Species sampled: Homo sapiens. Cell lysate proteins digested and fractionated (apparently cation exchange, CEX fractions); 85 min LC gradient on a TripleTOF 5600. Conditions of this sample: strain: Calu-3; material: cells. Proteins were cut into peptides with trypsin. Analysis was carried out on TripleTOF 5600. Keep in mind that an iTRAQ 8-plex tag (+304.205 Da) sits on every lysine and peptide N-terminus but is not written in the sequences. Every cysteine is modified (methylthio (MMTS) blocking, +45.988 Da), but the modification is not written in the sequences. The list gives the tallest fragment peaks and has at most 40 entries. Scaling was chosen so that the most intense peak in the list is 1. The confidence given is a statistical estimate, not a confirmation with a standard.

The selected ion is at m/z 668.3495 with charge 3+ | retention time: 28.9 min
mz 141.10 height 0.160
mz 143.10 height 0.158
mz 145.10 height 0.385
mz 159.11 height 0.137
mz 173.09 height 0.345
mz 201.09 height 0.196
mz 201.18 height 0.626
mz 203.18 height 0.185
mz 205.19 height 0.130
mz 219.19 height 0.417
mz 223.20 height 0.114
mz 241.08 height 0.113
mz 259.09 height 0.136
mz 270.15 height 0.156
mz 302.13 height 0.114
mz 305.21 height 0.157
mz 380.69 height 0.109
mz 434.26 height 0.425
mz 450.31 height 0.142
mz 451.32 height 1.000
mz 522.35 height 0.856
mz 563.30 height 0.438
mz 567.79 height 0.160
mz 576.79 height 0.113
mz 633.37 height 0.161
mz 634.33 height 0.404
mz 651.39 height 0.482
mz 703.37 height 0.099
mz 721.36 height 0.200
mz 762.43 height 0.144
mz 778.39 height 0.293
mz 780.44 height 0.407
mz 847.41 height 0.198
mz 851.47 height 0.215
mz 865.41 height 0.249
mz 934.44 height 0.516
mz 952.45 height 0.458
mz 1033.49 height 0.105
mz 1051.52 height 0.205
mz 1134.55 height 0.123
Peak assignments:
173.09	internal-TA
201.09	internal-EA
241.08	internal-EE-H2O
259.09	internal-EE
302.13	internal-TAE
305.21	cleaved tag
434.26	b1
451.32	y1
522.35	y2
563.30	b2
634.33	b3
651.39	y3
703.37	b4-H2O
721.36	b4
762.43	y4-H2O
778.39	b5
780.44	y4
847.41	b6-H2O
851.47	y5
865.41	b6
934.44	b7-H2O
952.45	b7
1051.52	b8
1134.55	b9-H2O
First choice: EEASGSSVTAEEAK [very high]
Mods: only the fixed ones
Molecular formula: C69[13C]14H139N21[15N]2O33
Monoisotopic mass: 2002.0316 Da
Precursor mass error: -2.5 ppm
Share of listed intensity explained: 70%
Cleavages seen: 13 of 13
From protein: X-ray repair cross-complementing protein 5 (XRCC5, P13010)
Stretches of unproven order: none